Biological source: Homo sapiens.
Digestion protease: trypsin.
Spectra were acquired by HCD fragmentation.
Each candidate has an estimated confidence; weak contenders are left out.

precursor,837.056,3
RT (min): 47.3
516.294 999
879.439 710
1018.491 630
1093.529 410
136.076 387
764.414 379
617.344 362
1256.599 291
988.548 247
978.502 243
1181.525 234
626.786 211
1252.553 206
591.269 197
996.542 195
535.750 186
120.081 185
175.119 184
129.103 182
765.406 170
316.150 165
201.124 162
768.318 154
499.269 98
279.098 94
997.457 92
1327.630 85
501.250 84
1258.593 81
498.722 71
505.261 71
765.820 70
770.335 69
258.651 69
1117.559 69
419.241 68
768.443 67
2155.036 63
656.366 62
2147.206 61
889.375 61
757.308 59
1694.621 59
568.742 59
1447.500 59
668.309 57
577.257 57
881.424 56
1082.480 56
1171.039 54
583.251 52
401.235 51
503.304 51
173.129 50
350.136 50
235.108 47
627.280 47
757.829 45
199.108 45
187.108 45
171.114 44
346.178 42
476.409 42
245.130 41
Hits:
* VTYHPDGPEGQAYDVDFTPPFR picked at isotope +1 - probable, 90%
Mods: none
Molecular formula: C115H158N28O36
Monoisotopic mass: 2507.1394 Da
Matched intensity: 65%
From protein: Lysine--tRNA ligase (KARS1, Q15046)
Location: 371-392
Precursor neutral mass: 2508.146 Da (M+1 peak)
Order not shown by the fragments: V1-T2, Y3-H4, P5-G7, P8-E9, G10-Q11, P20-F21
Labelled peaks:
* 120.081 = imm. F
* 136.076 = imm. Y
* 171.114 = int. TP-CO
* 173.129 = a2
* 175.119 = y1
* 199.108 = int. TP
* 201.124 = b2
* 235.108 = int. AY
* 245.130 = int. PF
* 258.651 = y4(2+)
* 279.098 = int. YD
* 346.178 = b3-H2O
* 350.136 = int. AYD
* 419.241 = y3
* 498.722 = b9(2+)
* 499.269 = y4-NH3
* 501.250 = b4
* 516.294 = y4
* 591.269 = b11(2+)
* 617.344 = y5
* 626.786 = b12(2+)
* 757.308 = b14-NH3(2+)
* 764.414 = y6
* 765.820 = b14(2+)
* 770.335 = b7
* 879.439 = y7
* 978.502 = y8
* 1093.529 = y9
* 1181.525 = b11
* 1252.553 = b12
* 1256.599 = y10
* 1327.630 = y11